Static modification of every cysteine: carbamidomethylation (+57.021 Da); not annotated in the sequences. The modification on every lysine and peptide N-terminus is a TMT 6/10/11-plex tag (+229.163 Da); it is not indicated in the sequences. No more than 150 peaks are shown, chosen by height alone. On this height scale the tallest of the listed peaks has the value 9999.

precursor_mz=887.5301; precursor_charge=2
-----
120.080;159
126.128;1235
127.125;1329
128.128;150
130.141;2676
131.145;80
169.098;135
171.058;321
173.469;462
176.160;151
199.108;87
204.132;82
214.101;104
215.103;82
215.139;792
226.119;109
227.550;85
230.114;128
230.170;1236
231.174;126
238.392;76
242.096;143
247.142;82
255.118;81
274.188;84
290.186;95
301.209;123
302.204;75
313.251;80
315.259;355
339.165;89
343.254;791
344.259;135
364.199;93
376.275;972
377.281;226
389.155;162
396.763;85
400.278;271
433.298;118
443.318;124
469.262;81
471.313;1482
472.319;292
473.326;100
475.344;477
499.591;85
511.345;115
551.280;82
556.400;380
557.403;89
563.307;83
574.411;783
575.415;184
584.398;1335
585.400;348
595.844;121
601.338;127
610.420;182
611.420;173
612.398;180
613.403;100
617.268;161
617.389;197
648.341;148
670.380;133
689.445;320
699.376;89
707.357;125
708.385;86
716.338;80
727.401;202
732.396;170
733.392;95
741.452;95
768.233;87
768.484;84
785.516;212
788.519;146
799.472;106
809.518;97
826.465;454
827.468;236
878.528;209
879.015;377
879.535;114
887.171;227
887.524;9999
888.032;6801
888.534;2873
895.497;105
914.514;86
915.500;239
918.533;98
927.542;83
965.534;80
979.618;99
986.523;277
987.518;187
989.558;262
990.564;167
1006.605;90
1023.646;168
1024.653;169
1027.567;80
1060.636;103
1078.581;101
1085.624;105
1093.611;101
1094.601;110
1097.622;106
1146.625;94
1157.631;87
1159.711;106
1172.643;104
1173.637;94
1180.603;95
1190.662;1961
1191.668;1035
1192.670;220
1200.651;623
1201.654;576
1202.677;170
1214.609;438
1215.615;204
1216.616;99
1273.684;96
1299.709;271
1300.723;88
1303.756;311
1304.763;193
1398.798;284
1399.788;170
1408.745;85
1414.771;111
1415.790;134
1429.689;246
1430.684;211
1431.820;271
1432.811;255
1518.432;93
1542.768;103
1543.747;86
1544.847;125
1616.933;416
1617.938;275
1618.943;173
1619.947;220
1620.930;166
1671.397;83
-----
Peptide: IQLPSW[+31.9898]VDVVK (90%)
Mods: dioxidation on W6 | Calculated monoisotopic mass: 1773.0442 Da | Share of listed intensity explained: 40% | Backbone bonds with an ion: 10 of 10 | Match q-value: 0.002 | Observed mass: 1773.046 Da
What each peak is: y1 (376.28), y2 (475.34), y3 (574.41), y4 (689.45), y5 (788.52), y7 (1093.61), y8 (1190.66), y8++ (595.84), y9 (1303.76), y10 (1431.82), b1 (343.25), b2 (471.31), b3 (584.40), b5 (768.48), b7 (1085.62), b8 (1200.65), b9 (1299.71), b10 (1398.80), y6-NH3 (989.56), y8-H2O (1172.64), y10-NH3 (1414.77), a1 (315.26), a2 (443.32), a3 (556.40), prec-H2O++ (878.53), prec-NH3++ (879.02), int VD (215.10), whole tag (230.17), reporter ion (126.13), reporter ion (127.13), reporter ion (128.13), reporter ion (130.14), reporter ion (131.15), whole tag isotope (231.17), b1 isotope (344.26), y1 isotope (377.28), b2 isotope (472.32), b2 2nd isotope (473.33), a3 isotope (557.40), y3 isotope (575.42), b3 isotope (585.40), y6-NH3 isotope (990.56), y8-H2O isotope (1173.64), y8 isotope (1191.67), y8 2nd isotope (1192.67), b8 isotope (1201.65), b9 isotope (1300.72), y9 isotope (1304.76), y10 isotope (1432.81)

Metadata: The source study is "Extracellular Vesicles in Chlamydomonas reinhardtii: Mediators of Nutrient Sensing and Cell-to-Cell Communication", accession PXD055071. Organism of origin: Chlamydomonas reinhardtii. Conditions of this sample: material: extracellular vesicles from culture medium. The enzyme used for digestion was trypsin. Setup: Orbitrap Fusion, HCD.